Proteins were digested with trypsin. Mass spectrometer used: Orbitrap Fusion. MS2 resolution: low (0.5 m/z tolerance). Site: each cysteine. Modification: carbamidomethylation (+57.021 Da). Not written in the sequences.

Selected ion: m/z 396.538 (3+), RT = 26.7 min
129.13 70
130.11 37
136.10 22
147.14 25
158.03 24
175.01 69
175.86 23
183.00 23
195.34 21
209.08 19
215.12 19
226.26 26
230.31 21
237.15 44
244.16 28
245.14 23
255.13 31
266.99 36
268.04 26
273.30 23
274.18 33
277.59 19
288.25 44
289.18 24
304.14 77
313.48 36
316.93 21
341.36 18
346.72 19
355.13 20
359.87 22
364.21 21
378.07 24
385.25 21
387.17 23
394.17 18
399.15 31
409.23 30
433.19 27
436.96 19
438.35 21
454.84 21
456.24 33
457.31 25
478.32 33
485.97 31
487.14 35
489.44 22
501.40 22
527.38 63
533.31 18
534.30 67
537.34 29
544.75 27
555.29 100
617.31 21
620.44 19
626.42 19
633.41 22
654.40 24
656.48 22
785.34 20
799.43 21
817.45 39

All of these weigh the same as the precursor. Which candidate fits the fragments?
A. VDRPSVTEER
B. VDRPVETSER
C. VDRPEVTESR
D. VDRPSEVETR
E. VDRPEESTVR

The answer is A, VDRPSVTEER.

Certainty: very strong, 99%
Explained peaks: y1 175.01; y2 304.14; y3 433.19; y4 534.30; y5 633.41; y7 817.45; y7²⁺ 409.23; y8²⁺ 487.14; y9²⁺ 544.75; b2 215.12; b5 555.29; b6 654.40